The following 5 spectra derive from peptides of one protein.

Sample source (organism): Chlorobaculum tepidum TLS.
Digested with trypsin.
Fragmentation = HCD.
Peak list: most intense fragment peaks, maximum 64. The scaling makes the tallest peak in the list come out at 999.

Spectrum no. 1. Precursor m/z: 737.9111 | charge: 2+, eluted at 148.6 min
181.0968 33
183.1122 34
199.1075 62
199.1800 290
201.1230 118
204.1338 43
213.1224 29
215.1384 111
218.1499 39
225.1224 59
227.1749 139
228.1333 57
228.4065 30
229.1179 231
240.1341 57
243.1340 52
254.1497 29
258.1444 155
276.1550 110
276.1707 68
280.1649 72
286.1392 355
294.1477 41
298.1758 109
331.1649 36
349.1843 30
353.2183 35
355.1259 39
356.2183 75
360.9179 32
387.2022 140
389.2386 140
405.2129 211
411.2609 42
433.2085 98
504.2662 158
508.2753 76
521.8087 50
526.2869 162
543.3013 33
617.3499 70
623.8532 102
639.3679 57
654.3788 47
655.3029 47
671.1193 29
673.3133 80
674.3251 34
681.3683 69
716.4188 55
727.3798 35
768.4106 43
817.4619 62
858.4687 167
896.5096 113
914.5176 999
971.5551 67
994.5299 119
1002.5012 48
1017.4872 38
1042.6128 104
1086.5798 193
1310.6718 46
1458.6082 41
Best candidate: LDGFKPTVIDLEK
Match probability: 99%
Ions assigned:
181.0968 33 int. PT-H2O
183.1122 34 ?
199.1075 62 int. PT
199.1800 290 ?
201.1230 118 a2
204.1338 43 ?
213.1224 29 ?
215.1384 111 int. LE-CO
218.1499 39 ?
225.1224 59 int. LE-H2O
227.1749 139 ?
228.1333 57 ?
228.4065 30 ?
229.1179 231 b2
240.1341 57 ?
243.1340 52 int. LE
254.1497 29 ?
258.1444 155 a3
276.1550 110 y2
276.1707 68 int. FK
280.1649 72 int. PTV-H2O
286.1392 355 b3
294.1477 41 ?
298.1758 109 int. PTV
331.1649 36 ?
349.1843 30 ?
353.2183 35 ?
355.1259 39 ?
356.2183 75 ?
360.9179 32 ?
387.2022 140 ?
389.2386 140 y3
405.2129 211 a4
411.2609 42 int. PTVI
433.2085 98 b4
504.2662 158 y4
508.2753 76 ?
521.8087 50 y9^2
526.2869 162 int. PTVID
543.3013 33 ?
617.3499 70 y5
623.8532 102 y11^2
639.3679 57 int. PTVIDL
654.3788 47 ?
655.3029 47 ?
671.1193 29 ?
673.3133 80 ?
674.3251 34 ?
681.3683 69 y12^2
716.4188 55 y6
727.3798 35 ?
768.4106 43 ?
817.4619 62 y7
858.4687 167 b8
896.5096 113 y8-H2O
914.5176 999 y8
971.5551 67 b9
994.5299 119 ?
1002.5012 48 ?
1017.4872 38 ?
1042.6128 104 y9
1086.5798 193 b10
1310.6718 46 ?
1458.6082 41 ?

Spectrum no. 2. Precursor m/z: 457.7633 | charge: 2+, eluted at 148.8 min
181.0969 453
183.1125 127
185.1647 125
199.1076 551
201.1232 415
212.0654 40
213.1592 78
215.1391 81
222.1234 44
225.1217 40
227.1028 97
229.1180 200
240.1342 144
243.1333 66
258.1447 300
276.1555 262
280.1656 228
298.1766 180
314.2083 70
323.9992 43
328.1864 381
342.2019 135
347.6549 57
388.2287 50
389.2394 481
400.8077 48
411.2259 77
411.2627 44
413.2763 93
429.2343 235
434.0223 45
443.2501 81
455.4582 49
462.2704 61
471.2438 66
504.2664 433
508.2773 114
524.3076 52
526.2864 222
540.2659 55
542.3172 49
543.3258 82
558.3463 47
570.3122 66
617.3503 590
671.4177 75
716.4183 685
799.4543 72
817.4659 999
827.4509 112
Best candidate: PTVIDLEK
Match probability: 99%
Ions assigned:
181.0969 453 b2-H2O
183.1125 127 int. TV-H2O
185.1647 125 int. VI-CO
199.1076 551 b2
201.1232 415 int. TV
212.0654 40 ?
213.1592 78 int. VI
215.1391 81 int. LE-CO
222.1234 44 ?
225.1217 40 int. LE-H2O
227.1028 97 ?
229.1180 200 int. ID
240.1342 144 ?
243.1333 66 int. LE
258.1447 300 y2-H2O
276.1555 262 y2
280.1656 228 b3-H2O
298.1766 180 b3
314.2083 70 int. TVI
323.9992 43 ?
328.1864 381 int. VID
342.2019 135 int. IDL
347.6549 57 ?
388.2287 50 ?
389.2394 481 y3
400.8077 48 ?
411.2259 77 ?
411.2627 44 b4
413.2763 93 ?
429.2343 235 int. TVID
434.0223 45 ?
443.2501 81 ?
455.4582 49 ?
462.2704 61 ?
471.2438 66 int. IDLE
504.2664 433 y4
508.2773 114 b5-H2O
524.3076 52 ?
526.2864 222 b5
540.2659 55 ?
542.3172 49 ?
543.3258 82 ?
558.3463 47 ?
570.3122 66 ?
617.3503 590 y5
671.4177 75 ?
716.4183 685 y6
799.4543 72 y7-H2O
817.4659 999 y7
827.4509 112 ?

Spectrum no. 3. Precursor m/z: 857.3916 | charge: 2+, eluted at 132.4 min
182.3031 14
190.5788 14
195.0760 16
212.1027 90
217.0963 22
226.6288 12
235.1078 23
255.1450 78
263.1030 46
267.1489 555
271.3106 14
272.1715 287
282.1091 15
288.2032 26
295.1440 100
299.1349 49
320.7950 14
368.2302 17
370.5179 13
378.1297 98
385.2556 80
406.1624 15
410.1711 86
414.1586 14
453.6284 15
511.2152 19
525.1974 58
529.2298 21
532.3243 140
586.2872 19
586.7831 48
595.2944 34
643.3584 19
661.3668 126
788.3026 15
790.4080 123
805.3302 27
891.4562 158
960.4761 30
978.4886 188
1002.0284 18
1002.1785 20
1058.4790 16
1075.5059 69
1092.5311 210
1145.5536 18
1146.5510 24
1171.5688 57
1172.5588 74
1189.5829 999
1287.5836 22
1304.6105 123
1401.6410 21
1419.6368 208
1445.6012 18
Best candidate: FFDDPNSTEEFLPR
Match probability: 99%
Ions assigned:
182.3031 14 ?
190.5788 14 ?
195.0760 16 ?
212.1027 90 int. PN
217.0963 22 ?
226.6288 12 ?
235.1078 23 int. FD-CO
255.1450 78 y2-NH3
263.1030 46 int. FD
267.1489 555 a2
271.3106 14 ?
272.1715 287 y2
282.1091 15 ?
288.2032 26 ?
295.1440 100 b2
299.1349 49 int. PNS
320.7950 14 ?
368.2302 17 y3-NH3
370.5179 13 ?
378.1297 98 int. FDD
385.2556 80 y3
406.1624 15 int. EEF
410.1711 86 b3
414.1586 14 int. DPNS
453.6284 15 ?
511.2152 19 ?
525.1974 58 b4
529.2298 21 ?
532.3243 140 y4
586.2872 19 y10-H2O^2
586.7831 48 y10-NH3^2
595.2944 34 y10^2
643.3584 19 y5-H2O
661.3668 126 y5
788.3026 15 ?
790.4080 123 y6
805.3302 27 ?
891.4562 158 y7
960.4761 30 y8-H2O
978.4886 188 y8
1002.0284 18 ?
1002.1785 20 ?
1058.4790 16 ?
1075.5059 69 y9-NH3
1092.5311 210 y9
1145.5536 18 ?
1146.5510 24 ?
1171.5688 57 y10-H2O
1172.5588 74 y10-NH3
1189.5829 999 y10
1287.5836 22 y11-NH3
1304.6105 123 y11
1401.6410 21 ?
1419.6368 208 y12
1445.6012 18 ?

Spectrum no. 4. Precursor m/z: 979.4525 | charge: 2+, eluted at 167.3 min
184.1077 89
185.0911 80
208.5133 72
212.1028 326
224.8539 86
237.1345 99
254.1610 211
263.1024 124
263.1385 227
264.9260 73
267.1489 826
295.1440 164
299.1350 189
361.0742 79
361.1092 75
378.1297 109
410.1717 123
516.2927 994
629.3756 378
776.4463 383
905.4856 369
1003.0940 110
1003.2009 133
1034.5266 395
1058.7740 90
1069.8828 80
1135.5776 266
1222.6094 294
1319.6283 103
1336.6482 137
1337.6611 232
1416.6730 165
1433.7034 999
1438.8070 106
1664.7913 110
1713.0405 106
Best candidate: FFDDPNSTEEFLPRPF
Match probability: 99%
Ions assigned:
184.1077 89 int. PN-CO
185.0911 80 ?
208.5133 72 ?
212.1028 326 int. PN
224.8539 86 ?
237.1345 99 ?
254.1610 211 int. PR
263.1024 124 int. FD
263.1385 227 y2
264.9260 73 ?
267.1489 826 a2
295.1440 164 b2
299.1350 189 int. PNS
361.0742 79 ?
361.1092 75 ?
378.1297 109 int. FDD
410.1717 123 b3
516.2927 994 y4
629.3756 378 y5
776.4463 383 y6
905.4856 369 y7
1003.0940 110 ?
1003.2009 133 ?
1034.5266 395 y8
1058.7740 90 ?
1069.8828 80 ?
1135.5776 266 y9
1222.6094 294 y10
1319.6283 103 y11-NH3
1336.6482 137 y11
1337.6611 232 ?
1416.6730 165 y12-NH3
1433.7034 999 y12
1438.8070 106 ?
1664.7913 110 ?
1713.0405 106 ?

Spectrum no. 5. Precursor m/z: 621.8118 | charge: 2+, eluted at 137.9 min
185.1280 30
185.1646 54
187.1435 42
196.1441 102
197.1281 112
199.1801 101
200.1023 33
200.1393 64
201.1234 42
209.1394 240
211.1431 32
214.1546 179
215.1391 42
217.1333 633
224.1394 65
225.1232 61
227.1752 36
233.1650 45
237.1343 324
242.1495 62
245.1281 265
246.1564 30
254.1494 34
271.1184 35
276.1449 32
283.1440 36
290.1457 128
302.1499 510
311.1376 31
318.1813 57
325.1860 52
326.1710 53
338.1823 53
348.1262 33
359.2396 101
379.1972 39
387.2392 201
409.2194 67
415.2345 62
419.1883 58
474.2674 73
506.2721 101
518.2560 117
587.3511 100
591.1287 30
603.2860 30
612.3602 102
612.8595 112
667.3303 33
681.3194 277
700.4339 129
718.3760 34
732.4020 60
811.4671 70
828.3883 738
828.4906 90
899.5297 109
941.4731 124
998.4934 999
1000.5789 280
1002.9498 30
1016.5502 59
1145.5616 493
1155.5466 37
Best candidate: PFGIFYVEDR
Match probability: 99%
Ions assigned:
185.1280 30 ?
185.1646 54 ?
187.1435 42 ?
196.1441 102 ?
197.1281 112 ?
199.1801 101 ?
200.1023 33 ?
200.1393 64 ?
201.1234 42 ?
209.1394 240 ?
211.1431 32 ?
214.1546 179 ?
215.1391 42 ?
217.1333 633 a2
224.1394 65 ?
225.1232 61 ?
227.1752 36 ?
233.1650 45 ?
237.1343 324 ?
242.1495 62 ?
245.1281 265 b2
246.1564 30 ?
254.1494 34 ?
271.1184 35 ?
276.1449 32 ?
283.1440 36 int. FY-CO
290.1457 128 y2
302.1499 510 b3
311.1376 31 int. FY
318.1813 57 int. FGI
325.1860 52 ?
326.1710 53 ?
338.1823 53 ?
348.1262 33 ?
359.2396 101 ?
379.1972 39 ?
387.2392 201 a4
409.2194 67 ?
415.2345 62 b4
419.1883 58 y3
474.2674 73 ?
506.2721 101 ?
518.2560 117 y4
587.3511 100 ?
591.1287 30 ?
603.2860 30 ?
612.3602 102 ?
612.8595 112 ?
667.3303 33 ?
681.3194 277 y5
700.4339 129 ?
718.3760 34 ?
732.4020 60 ?
811.4671 70 ?
828.3883 738 y6
828.4906 90 ?
899.5297 109 ?
941.4731 124 y7
998.4934 999 y8
1000.5789 280 ?
1002.9498 30 ?
1016.5502 59 ?
1145.5616 493 y9
1155.5466 37 ?

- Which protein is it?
  Alpha oxoglutarate ferredoxin oxidoreductase, beta subunit (CT0162, Q8KG08).

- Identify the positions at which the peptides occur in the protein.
  LDGFKPTVIDLEK (247-259), PTVIDLEK (252-259), FFDDPNSTEEFLPR (284-297), FFDDPNSTEEFLPRPF (284-299), PFGIFYVEDR (298-307).

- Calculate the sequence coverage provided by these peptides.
  The covered part amounts to 37 of 342 residues (11%).